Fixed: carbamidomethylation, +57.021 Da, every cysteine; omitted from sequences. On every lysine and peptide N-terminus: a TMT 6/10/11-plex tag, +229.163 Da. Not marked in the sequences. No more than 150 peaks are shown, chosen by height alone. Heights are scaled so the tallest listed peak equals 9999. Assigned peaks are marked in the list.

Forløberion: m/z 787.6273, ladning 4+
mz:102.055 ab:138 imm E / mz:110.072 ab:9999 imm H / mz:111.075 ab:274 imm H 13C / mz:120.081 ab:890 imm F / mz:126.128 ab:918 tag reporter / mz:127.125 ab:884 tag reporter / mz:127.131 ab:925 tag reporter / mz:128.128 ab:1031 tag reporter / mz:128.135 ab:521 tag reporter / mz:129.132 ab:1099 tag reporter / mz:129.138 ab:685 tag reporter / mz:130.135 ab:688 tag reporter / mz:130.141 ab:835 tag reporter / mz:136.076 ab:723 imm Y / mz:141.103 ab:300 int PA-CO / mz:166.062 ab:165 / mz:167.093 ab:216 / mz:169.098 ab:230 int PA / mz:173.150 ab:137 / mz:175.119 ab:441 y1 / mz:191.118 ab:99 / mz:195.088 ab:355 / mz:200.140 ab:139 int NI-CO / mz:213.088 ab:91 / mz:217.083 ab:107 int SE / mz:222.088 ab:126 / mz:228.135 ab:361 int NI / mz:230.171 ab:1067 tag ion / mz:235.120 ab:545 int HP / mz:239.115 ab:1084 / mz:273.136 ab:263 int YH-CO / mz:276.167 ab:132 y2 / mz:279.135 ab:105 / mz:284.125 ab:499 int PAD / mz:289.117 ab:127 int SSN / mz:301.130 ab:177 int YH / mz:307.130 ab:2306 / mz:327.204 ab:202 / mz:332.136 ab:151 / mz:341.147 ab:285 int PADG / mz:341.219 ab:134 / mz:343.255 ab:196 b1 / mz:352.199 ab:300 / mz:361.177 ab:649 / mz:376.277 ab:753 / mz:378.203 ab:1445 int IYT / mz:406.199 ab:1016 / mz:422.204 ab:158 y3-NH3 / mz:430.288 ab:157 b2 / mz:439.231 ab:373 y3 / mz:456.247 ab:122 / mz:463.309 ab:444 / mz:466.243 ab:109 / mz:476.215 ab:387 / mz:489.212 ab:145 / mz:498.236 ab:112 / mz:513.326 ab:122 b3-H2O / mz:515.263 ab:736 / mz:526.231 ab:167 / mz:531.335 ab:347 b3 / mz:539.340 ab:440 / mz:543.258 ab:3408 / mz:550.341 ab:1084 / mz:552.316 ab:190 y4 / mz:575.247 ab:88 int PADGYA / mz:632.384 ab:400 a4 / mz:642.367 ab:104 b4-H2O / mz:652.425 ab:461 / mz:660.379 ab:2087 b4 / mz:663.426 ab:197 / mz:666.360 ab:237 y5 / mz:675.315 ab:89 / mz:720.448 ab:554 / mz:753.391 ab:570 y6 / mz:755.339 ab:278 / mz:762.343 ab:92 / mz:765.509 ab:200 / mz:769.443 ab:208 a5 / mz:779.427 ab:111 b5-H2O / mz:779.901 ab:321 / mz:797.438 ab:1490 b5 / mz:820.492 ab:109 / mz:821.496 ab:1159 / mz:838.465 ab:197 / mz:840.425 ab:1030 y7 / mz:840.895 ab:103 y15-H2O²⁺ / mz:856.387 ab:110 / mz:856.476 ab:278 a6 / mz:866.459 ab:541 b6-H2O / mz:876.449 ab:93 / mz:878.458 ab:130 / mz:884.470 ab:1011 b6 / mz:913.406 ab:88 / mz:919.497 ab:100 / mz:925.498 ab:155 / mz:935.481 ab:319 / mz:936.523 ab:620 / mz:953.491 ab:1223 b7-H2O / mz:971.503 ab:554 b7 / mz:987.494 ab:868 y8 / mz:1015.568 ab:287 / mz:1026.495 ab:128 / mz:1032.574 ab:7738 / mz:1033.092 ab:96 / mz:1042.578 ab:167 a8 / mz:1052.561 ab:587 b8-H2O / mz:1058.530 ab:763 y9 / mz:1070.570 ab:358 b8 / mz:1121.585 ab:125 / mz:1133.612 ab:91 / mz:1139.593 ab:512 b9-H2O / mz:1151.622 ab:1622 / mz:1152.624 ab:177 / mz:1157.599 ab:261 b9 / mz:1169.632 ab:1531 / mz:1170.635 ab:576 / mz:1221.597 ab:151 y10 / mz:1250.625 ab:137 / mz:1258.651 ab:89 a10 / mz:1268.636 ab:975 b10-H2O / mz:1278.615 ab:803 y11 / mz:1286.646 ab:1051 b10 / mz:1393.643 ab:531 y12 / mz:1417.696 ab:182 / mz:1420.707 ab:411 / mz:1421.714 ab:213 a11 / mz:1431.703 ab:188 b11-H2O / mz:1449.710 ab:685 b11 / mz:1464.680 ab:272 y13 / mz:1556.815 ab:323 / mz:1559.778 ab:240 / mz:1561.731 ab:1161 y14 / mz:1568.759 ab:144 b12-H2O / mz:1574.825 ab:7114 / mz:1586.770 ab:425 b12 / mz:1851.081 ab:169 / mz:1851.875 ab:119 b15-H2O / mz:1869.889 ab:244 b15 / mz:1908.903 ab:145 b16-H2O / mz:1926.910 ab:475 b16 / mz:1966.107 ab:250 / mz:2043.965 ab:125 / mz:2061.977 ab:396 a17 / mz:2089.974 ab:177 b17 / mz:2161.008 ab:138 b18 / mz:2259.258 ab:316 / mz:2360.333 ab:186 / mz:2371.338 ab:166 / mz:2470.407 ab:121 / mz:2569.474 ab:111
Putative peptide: LSTEHSSVSEYHPADGYAFSSNIYTR [confident]
Molecular formula: C136[13C]4H204N35[15N]O47 | Monoisotopic mass: 3146.4784 Da | Mass error: +0.5 ppm | Share of listed intensity explained: 54% | Backbone bonds with an ion: 25 of 25 | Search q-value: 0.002 | Neutral mass: 3146.480 Da

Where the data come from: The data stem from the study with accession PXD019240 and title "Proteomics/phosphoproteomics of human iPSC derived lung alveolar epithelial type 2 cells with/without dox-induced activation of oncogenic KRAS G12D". Sample species: Homo sapiens. Sample conditions: strain: iPSC line with NKX2-1 GFP and SFTPC tdTomato reporters; material: iPSC-derived alveolar epithelial type 2 cells; genotype: doxycycline-inducible KRAS G12D in AAVS1; extract: whole proteome; tmt mix: doxycycline vs vehicle. Peptides were produced with trypsin as the protease. Instrument = Q Exactive HF-X. Fragment m/z values are singly charged equivalents where a charge could be assigned, and as recorded otherwise.